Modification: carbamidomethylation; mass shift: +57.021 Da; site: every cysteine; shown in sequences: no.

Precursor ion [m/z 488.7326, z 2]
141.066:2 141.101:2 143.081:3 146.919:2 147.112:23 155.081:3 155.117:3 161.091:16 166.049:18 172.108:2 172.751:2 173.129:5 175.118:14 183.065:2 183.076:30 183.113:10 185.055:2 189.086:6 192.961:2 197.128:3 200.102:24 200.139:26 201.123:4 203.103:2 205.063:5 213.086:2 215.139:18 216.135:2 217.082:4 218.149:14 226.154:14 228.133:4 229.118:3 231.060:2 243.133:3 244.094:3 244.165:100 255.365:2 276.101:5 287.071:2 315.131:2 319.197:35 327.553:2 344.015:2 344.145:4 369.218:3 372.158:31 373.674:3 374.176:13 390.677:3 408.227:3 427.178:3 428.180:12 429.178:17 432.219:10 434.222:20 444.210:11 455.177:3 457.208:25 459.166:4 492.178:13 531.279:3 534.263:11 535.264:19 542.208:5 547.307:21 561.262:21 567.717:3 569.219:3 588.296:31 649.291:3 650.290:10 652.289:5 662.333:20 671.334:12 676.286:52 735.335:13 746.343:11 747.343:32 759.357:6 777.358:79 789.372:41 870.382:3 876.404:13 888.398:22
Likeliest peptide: AQDDLDTAK
P(correct): 99%
Mods: none
Elemental formula: C39H65N11O18
Share of listed intensity explained: 32%
Cleavages seen: 7 of 8
Residues whose order the peaks leave open: A1-Q2
Explained peaks:
y7: 777.36
y3: 319.20
b2-NH3: 183.08
y2-H2O: 200.14
b2: 200.10
y1: 147.11
y8-NH3: 888.40
y5: 547.31
y4: 434.22
y6: 662.33
y2: 218.15
y8-H2O++: 444.21
y2-NH3: 201.12
DDL internal: 344.15
b3: 315.13
a2: 172.11

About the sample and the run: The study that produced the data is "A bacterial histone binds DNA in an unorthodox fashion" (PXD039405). Sample conditions: organism: Bdellovibrio bacteriovorus; material: cells; extract: whole cell extract; method: Q Exactive, HCD, 120 min gradient. Digestion: trypsin. Fragmentation mode: HCD.